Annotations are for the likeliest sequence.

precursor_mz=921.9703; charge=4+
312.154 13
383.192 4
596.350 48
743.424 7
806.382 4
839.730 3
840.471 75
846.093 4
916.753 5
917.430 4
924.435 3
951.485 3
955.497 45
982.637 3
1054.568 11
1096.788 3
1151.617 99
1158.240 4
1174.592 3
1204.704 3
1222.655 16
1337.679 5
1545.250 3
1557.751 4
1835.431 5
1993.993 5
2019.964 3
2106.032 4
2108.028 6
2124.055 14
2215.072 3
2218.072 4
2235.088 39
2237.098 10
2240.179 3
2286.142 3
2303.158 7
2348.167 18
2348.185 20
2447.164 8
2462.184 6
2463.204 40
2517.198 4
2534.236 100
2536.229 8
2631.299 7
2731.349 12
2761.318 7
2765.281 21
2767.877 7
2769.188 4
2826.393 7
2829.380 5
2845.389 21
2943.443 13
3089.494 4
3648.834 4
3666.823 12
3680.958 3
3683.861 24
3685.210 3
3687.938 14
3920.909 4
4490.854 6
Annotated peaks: y(5) = 596.350 | y(6) = 743.424 | y(7) = 840.471 | y(8) = 955.497 | y(9) = 1054.568 | y(10) = 1151.617 | y(11) = 1222.655 | y(12) = 1337.679 | y(26) = 2943.443 | b(11) = 1204.704 | b(20) = 2235.088 | b(21) = 2348.185 | b(21)++ = 1174.592 | b(22) = 2463.204 | b(23) = 2534.236 | b(24) = 2631.299 | b(26) = 2845.389 | b(28) = 3089.494 | b(28)++ = 1545.250 | b(3)-NH3 = 312.154 | b(20)-NH3 = 2218.072 | b(23)-NH3 = 2517.198 | internal DAPV = 383.192
Proposed peptide: TLNVNSLLHIVGHGDFQM[Oxidation]NQIDAPVDPFPLNPR
How sure: 0.90
Bonds covered: 11 of 32
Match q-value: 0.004
From protein: Pre-rRNA-processing protein TSR1 homolog (Tsr1, Q5SWD9)
Measured neutral mass: 3683.852 Da
Order not fixed by the main ion series: T1-L7, L8-V11, G12-Q20, P29-R33

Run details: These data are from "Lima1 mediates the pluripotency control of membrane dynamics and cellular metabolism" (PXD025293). The analysed material came from Mus musculus. Recorded for this sample: treatment: proximity-dependent biotinylation of Lima1 interactors; extract: anti-biotin antibody enrichment of biotinylated peptides. Protein cleavage by trypsin. Spectrometer: timsTOF Pro. The software merged each recognised isotope cluster into one peak at charge 1.